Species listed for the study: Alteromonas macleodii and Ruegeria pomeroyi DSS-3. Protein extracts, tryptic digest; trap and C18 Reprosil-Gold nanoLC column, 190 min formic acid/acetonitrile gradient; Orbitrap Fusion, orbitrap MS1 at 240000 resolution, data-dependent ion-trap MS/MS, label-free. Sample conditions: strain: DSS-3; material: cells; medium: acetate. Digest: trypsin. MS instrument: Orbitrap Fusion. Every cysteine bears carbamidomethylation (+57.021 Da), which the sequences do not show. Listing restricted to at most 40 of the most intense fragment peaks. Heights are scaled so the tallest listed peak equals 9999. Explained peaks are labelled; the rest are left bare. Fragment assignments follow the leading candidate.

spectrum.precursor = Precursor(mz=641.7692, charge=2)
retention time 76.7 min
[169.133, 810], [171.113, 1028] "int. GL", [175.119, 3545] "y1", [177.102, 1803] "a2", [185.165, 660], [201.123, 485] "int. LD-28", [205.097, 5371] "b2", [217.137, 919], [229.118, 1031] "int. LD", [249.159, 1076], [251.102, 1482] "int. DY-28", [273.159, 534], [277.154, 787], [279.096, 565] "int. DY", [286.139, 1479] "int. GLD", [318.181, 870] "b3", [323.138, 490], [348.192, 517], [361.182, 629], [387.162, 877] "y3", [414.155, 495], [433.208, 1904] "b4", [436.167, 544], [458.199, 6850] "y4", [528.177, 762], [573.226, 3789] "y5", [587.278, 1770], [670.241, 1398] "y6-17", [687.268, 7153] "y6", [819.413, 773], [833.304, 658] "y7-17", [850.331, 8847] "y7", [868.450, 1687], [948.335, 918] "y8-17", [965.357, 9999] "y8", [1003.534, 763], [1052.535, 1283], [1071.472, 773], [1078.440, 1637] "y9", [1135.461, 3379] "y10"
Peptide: FGLDYNDAN[Ammonia-loss]DR
How sure: likely, 70%
Precursor neutral mass: 1281.524 Da